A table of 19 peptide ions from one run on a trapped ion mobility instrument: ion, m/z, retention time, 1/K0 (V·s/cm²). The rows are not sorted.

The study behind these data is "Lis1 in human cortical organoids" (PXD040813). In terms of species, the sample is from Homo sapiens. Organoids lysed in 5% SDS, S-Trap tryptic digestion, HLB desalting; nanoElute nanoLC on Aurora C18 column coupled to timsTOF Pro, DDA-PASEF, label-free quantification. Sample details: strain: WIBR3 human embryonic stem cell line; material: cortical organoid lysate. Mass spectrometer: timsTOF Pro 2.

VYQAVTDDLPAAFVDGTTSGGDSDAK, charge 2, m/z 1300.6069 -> 1/K0 1.259, RT 64.4 min
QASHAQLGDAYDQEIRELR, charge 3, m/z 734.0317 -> 1/K0 0.959, RT 41.5 min
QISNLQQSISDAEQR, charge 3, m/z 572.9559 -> 1/K0 0.833, RT 40.2 min
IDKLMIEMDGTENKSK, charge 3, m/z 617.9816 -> 1/K0 0.876, RT 32.6 min
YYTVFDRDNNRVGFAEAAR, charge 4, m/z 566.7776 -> 1/K0 0.815, RT 45.6 min
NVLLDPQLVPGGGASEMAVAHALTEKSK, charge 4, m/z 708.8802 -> 1/K0 0.947, RT 66.6 min
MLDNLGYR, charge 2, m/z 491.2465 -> 1/K0 0.797, RT 34.7 min
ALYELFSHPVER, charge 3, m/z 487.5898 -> 1/K0 0.814, RT 50.8 min
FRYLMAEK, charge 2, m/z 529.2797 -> 1/K0 0.869, RT 26.6 min
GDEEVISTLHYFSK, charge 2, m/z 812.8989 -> 1/K0 1.049, RT 54.5 min
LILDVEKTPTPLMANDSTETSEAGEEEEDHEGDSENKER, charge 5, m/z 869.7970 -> 1/K0 0.983, RT 52.0 min
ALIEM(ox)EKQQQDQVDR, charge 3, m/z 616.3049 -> 1/K0 0.824, RT 18.5 min
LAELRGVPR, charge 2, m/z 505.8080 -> 1/K0 0.843, RT 21.5 min
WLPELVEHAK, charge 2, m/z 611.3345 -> 1/K0 0.927, RT 46.0 min
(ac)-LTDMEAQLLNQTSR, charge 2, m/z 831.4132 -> 1/K0 1.011, RT 25.4 min
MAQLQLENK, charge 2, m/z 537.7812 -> 1/K0 0.841, RT 25.6 min
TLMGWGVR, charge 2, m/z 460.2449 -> 1/K0 0.767, RT 44.0 min
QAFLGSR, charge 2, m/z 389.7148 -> 1/K0 0.729, RT 15.8 min
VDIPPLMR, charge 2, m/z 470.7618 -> 1/K0 0.776, RT 51.2 min